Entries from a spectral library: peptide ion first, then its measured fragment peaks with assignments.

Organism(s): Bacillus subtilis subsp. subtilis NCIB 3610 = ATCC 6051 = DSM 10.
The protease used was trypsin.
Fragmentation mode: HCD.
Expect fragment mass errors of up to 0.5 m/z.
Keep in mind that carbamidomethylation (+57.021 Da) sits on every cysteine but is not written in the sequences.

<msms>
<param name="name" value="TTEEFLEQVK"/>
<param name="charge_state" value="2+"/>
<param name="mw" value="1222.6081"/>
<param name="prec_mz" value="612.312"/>
<peak_mz>203.07 211.18 213.14 225.13 226.09 228.14 231.16 235.14 236.08 240.13 241.10 243.18 246.18 253.10 254.03 258.15 259.12 261.13 314.10 332.12 342.02 356.22 357.11 360.09 371.17 372.17 374.21 388.07 390.11 406.09 407.15 453.18 455.15 458.76 461.17 473.09 485.27 486.28 501.16 503.24 518.19 519.15 577.29 581.21 582.10 584.21 595.14 603.38 616.27 617.34 647.13 648.26 704.20 763.36 764.39 874.35 892.39 893.48 970.41 971.48 972.53 1003.38 1021.41 1022.55</peak_mz>
<i>49 10 12 29 11 10 25 12 24 12 12 14 22 100 28 17 20 9 29 10 9 20 24 12 14 11 26 13 12 11 9 9 9 11 10 20 19 12 13 47 11 14 9 16 11 9 12 21 41 15 9 11 10 56 12 15 48 19 16 72 16 11 66 32</i>
<ion>"b2" "" "" "" "" "y2-H2O" "" "" "" "" "" "" "y2" "" "" "" "" "" "b3-H2O" "b3" "" "y3-H2O" "y3-NH3" "" "" "" "y3" "" "" "" "" "" "" "" "b4" "" "y4-H2O" "" "" "y4" "" "" "" "" "" "" "" "precursor-H2O²⁺" "y5" "y5 M+1" "" "" "" "y6" "y6 M+1" "" "y7" "y7 M+1" "" "" "" "" "y8" "y8 M+1"</ion>
</msms>
Reliability: 0.99

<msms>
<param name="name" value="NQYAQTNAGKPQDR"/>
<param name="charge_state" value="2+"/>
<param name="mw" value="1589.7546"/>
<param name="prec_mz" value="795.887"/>
<peak_mz>209.16 226.05 243.18 246.11 258.23 345.15 371.15 378.26 391.14 406.23 406.97 421.18 433.17 455.87 474.63 477.26 484.78 515.12 516.12 532.05 539.08 557.17 558.30 565.00 572.76 577.10 586.42 590.12 592.99 605.27 618.28 619.74 643.18 666.04 674.50 686.94 688.21 689.10 700.09 708.14 722.44 731.20 734.87 737.20 738.65 744.18 748.39 752.39 757.84 759.97 760.82 762.21 771.25 778.38 779.57 786.55 787.47 885.06 986.45 1097.37 1114.44 1115.05 1185.64 1186.50</peak_mz>
<i>7 10 75 11 10 7 9 9 16 47 7 10 7 9 9 23 13 89 9 8 8 18 9 8 10 8 6 11 14 8 8 8 8 8 29 12 8 14 27 15 17 8 10 9 10 9 7 13 10 11 7 8 9 100 13 6 38 16 27 19 14 20 36 16</i>
<ion>"" "b2-NH3" "b2" "" "" "" "" "a3" "" "b3" "" "" "" "" "" "b4" "" "y4" "y4 M+1" "" "" "" "" "" "" "a5" "" "" "" "b5" "" "" "y5" "y12-H2O²⁺" "" "" "b6-H2O" "" "" "" "" "" "" "" "" "" "" "" "" "" "" "" "y7" "" "" "" "" "" "y9" "" "y10" "" "y11" "y11 M+1"</ion>
</msms>
Reliability: 0.99

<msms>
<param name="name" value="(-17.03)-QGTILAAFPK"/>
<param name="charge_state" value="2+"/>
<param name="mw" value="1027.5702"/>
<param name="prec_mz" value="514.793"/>
<peak_mz>209.11 215.10 217.15 224.12 225.13 226.16 227.18 242.12 244.19 245.18 252.13 256.19 269.19 270.13 271.20 290.13 293.17 311.15 316.14 323.86 337.18 338.14 344.18 355.19 356.13 358.16 359.16 365.15 366.16 373.11 375.14 380.25 383.17 384.09 385.05 387.15 391.28 392.19 403.25 462.25 463.21 468.18 469.25 478.21 496.25 497.33 498.27 533.16 534.11 534.91 549.15 567.25 568.23 638.20 639.34 646.29 647.30 648.37 759.42 760.39</peak_mz>
<i>1 2 2 2 2 12 4 2 98 11 3 7 3 6 1 2 2 3 2 2 58 8 1 68 11 1 1 15 3 2 4 1 51 8 1 1 27 4 3 24 5 5 2 2 20 5 1 100 24 1 2 15 3 4 2 79 20 1 5 2</i>
<ion>"" "" "" "" "" "y2-H2O" "" "a3" "y2" "" "b3-H2O" "" "" "b3" "" "" "" "" "" "y6²⁺" "" "" "" "a4" "" "" "" "b4-H2O" "" "" "" "" "b4" "b4 M+1" "" "" "y3" "y3 M+1" "" "y4" "y4 M+1" "" "" "b5-H2O" "b5" "b5 M+1" "" "y5" "y5 M+1" "" "" "b6" "b6 M+1" "b7" "b7 M+1" "y6" "y6 M+1" "" "y7" "y7 M+1"</ion>
</msms>
Reliability: 0.99